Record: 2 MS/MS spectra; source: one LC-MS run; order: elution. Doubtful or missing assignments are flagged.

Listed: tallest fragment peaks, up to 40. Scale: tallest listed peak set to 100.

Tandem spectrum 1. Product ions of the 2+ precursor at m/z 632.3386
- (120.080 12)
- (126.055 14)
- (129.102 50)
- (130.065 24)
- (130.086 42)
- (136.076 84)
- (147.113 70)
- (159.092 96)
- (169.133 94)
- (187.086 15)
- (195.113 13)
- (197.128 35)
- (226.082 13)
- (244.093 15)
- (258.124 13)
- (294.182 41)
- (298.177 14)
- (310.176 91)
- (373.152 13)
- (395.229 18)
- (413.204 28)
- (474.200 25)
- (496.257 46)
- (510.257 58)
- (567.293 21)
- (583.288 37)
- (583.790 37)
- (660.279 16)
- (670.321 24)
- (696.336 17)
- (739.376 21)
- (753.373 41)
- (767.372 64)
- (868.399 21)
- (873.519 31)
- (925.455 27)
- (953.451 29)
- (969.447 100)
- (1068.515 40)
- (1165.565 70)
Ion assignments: Imm-F (120.080); y1-H2O (129.102); y1-NH3 (130.086); y1 (147.113); b2-H2O (226.082); b2 (244.093); b3-H2O (373.152); y8 (873.519)
Rank 1: ENFPFVVLGNK
Confidence in the match: moderate
Alternative assignments: none

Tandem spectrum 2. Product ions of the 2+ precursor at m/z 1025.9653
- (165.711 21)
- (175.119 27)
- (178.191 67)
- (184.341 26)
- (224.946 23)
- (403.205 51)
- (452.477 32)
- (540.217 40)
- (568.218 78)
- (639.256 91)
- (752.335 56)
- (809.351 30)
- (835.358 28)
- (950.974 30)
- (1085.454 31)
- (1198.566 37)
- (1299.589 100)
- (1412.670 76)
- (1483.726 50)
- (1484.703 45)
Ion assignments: y1 (175.119); y4 (403.205); b5 (568.218); b6 (639.256); b7 (752.335); y7 (809.351); y9 (1085.454); y10 (1198.566); y11 (1299.589); y12 (1412.670); y13 (1483.726)
Rank 1: C(pyrocam)SLSHAITLEFYQDGNGR
Confidence in the match: very low
Alternative assignments: none

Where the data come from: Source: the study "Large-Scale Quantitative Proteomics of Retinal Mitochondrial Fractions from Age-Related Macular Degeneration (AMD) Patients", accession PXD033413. The biological material was derived from Homo sapiens. Conditions of this sample: material: retinal pigment epithelium, organelle-enriched fraction; clinical group: early AMD (Minnesota Grading System stage 2). Proteolysis was carried out with trypsin. Acquisition instrument: Orbitrap Fusion Lumos.